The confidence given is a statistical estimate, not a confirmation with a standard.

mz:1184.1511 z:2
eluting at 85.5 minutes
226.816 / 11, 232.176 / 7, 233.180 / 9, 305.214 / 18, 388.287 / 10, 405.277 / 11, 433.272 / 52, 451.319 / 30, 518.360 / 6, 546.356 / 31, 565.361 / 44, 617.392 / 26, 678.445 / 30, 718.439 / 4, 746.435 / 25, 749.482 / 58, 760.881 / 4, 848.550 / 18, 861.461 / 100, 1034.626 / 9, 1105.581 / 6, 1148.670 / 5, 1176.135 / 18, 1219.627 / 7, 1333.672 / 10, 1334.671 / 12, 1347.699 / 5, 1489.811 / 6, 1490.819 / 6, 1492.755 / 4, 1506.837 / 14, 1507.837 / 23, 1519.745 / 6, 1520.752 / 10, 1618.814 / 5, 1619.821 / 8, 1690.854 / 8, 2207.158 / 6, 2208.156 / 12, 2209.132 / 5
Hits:
1) [TMTpro]-QLAEDPFNNWVALNK[TMTpro] | 0.99
Elemental formula: C96[13C]14H169N23[15N]4O30 | Calculated mass: 2366.2880 Da | Precursor mass error: -0.1 ppm | Share of listed intensity explained: 85% | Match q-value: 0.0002 | Stretches of unproven order: P6-F7
Peak assignments: tag ion 305.21; a1 405.28; b1 433.27; y1 451.32; a2 518.36; b2 546.36; y2 565.36; b3 617.39; y3 678.45; a4 718.44; b4 746.44; y4 749.48; y5 848.55; b5 861.46; y6 1034.63; b7 1105.58; y7 1148.67; b8 1219.63; b9 1333.67; b9 isotope 1334.67; y10-NH3 1489.81; y10-NH3 isotope 1490.82; y10 1506.84; y10 isotope 1507.84; b10 1519.75; b10 isotope 1520.75; b11 1618.81; b11 isotope 1619.82

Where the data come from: Cleaved with trypsin. The mass spectrometer was Orbitrap Fusion Lumos.